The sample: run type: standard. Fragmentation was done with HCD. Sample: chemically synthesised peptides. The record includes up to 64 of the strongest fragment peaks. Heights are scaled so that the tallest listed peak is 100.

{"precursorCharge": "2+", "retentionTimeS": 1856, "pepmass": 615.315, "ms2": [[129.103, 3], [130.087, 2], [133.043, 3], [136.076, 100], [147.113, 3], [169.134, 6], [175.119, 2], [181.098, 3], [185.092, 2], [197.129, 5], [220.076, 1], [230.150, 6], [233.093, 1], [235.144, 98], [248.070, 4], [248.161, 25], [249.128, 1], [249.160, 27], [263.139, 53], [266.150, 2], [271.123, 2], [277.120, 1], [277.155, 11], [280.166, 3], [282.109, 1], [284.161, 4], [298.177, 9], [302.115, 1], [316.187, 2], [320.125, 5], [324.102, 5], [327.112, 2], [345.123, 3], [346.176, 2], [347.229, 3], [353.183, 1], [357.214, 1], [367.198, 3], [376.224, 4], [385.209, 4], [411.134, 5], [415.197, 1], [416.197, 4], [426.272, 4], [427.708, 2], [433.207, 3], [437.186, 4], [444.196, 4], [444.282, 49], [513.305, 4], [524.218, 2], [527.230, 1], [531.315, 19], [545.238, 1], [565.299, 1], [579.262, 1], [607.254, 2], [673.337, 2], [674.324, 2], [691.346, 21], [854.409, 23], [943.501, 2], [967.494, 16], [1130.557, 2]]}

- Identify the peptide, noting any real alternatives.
  1. VYLYC[Carbamidomethyl]SPVTK (0.99)

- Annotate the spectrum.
  147.113: y(1)+ +K
248.161: y(2)+ +T
347.229: y(3)+ +V
444.282: y(4)+ +P
531.315: y(5)+ +S
691.346: y(6)+ +C[Carbamidomethyl]
346.176: y(6)++
854.409: y(7)+ +Y
427.708: y(7)++
967.494: y(8)+ +L
1130.557: y(9)+ +Y
263.139: b(2)+ +VY
376.224: b(3)+ +L
129.103: y(1)-H2O+
130.087: y(1)-NH3+
230.150: y(2)-H2O+
426.272: y(4)-H2O+
513.305: y(5)-H2O+
673.337: y(6)-H2O+
674.324: y(6)-NH3+
235.144: a(2)+
169.134: internal-PV-CO
185.092: internal-SP
197.129: internal-PV
220.076: internal-C[Carbamidomethyl]S-CO
248.070: internal-C[Carbamidomethyl]S
249.160: internal-YL-CO
266.150: internal-SPV-H2O
277.155: internal-YL
280.166: internal-PVT-H2O
284.161: internal-SPV
298.177: internal-PVT
324.102: internal-YC[Carbamidomethyl]
327.112: internal-C[Carbamidomethyl]SP-H2O
345.123: internal-C[Carbamidomethyl]SP
385.209: internal-SPVT
411.134: internal-YC[Carbamidomethyl]S
437.186: internal-LYC[Carbamidomethyl]
524.218: internal-LYC[Carbamidomethyl]S
133.043: imm C(cam)
136.076: imm Y

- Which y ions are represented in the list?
  y1, y2, y3, y4, y5, y6, y7, y8 and y9.

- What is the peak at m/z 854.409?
  Assignment for m/z 854.409: y(7)+, i.e. the last 7 residues (YCSPVTK), charge 1+.